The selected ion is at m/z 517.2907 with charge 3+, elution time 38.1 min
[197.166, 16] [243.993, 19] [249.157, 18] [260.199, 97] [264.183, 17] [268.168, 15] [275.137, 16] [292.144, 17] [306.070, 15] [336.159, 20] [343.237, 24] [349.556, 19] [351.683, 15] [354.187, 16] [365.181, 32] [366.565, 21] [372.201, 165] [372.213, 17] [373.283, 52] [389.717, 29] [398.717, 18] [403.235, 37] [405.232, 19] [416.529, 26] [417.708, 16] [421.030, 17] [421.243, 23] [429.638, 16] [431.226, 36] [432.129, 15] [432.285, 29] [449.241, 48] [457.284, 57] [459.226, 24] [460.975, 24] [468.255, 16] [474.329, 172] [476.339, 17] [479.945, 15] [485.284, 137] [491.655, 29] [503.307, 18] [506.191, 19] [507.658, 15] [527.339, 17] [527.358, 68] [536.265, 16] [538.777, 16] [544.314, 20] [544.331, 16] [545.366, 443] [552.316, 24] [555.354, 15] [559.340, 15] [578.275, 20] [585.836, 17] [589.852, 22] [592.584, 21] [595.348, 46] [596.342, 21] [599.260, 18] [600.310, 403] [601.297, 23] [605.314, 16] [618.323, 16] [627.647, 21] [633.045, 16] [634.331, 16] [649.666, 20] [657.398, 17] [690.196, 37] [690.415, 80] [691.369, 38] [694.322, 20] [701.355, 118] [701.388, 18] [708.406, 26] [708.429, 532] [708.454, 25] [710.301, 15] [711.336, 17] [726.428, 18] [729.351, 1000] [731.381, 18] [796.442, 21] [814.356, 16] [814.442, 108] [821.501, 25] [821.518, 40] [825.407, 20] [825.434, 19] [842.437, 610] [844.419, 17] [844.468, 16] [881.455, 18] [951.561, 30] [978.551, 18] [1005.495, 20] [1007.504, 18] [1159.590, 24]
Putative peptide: RSQIDELYATIKI [very high, 99%]
Modified residues: none; Precursor error: -0.6 ppm; Explained intensity: 74%; Species: Mus musculus; Precursor neutral mass: 1548.850 Da; Stretches of unproven order: R1-Q3, K12-I13
Matched peaks: y2+ +KI 260.199 | y3+ +I 373.283 | y4+ +T 474.329 | y5+ +A 545.366 | y6+ +Y 708.429 | y7+ +L 821.518 | b3+ +RSQ 372.201 | b4+ +I 485.284 | b5+ +D 600.310 | b6+ +E 729.351 | b6++ 365.181 | b7+ +L 842.437 | b8+ +Y 1005.495 | b9++ +A 538.777 | y5-H2O+ 527.358 | y5-H2O++ 264.183 | y6-H2O+ 690.415 | b3-H2O+ 354.187 | b4-NH3+ 468.255 | b5-NH3++ 292.144 | b6-H2O+ 711.336 | b7-NH3+ 825.407 | b10-H2O+ 1159.590 | a6+ 701.355 | a7+ 814.442 | internal YAT 336.159 | internal TIK 343.237 | internal LYAT 449.241

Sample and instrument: Organism: Mus musculus. Conditions of this sample: material: liver; extract: endogenous peptide extract. The peptides under study were measured in the absence of a protease digestion step. Acquired on timsTOF HT.